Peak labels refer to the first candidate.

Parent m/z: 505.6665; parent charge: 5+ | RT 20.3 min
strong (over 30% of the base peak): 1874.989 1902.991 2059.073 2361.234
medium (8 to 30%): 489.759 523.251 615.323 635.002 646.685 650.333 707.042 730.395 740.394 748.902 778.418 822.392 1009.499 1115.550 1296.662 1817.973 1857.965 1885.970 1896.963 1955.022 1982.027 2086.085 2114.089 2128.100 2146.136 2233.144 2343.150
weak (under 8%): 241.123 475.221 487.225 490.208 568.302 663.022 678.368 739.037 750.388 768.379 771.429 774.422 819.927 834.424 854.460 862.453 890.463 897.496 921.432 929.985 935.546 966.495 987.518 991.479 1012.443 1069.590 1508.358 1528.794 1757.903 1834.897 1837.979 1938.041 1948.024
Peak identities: y5 (523.251), y8 (750.388), y13 (1296.662), y16³⁺ (568.302), y18 (1874.989), y20³⁺ (678.368), y23 (2361.234), b6 (650.333), b8 (822.392), b9²⁺ (489.759), b10 (1115.550), b18 (1902.991), b18³⁺ (635.002), b20 (2059.073), b21 (2146.136), y15-H2O (1528.794), y18-NH3 (1857.965), y21-H2O (2086.085), y23-H2O (2343.150), b4-NH3 (475.221), b16-NH3 (1757.903), b18-NH3 (1885.970), b21-H2O (2128.100)
Candidates:
1) YTRAASTARHLYLRGGAGVGSMTK | 0.99
Mods: none; Calculated monoisotopic mass: 2523.3129 Da; Bonds covered: 12 of 23; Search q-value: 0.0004; Source protein: Small ribosomal subunit protein eS19 (RPS19, P39019); Measured neutral mass: 2523.296 Da; Residues the ladder does not order: T2-A4, A5-S6, T7-A8, Y12-G16, A17-G18, M22-K24

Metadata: Sample from Homo sapiens. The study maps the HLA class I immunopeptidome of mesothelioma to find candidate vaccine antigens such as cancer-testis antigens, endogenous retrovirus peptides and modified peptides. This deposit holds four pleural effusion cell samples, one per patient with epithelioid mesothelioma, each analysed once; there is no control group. Sample conditions: material: pleural effusion cells; clinical group: epithelioid malignant pleural mesothelioma; extract: HLA class I peptides (W6/32 immunoprecipitation). The peptides were not produced by a protease digestion step. Acquired on Bruker Daltonics timsTOF series.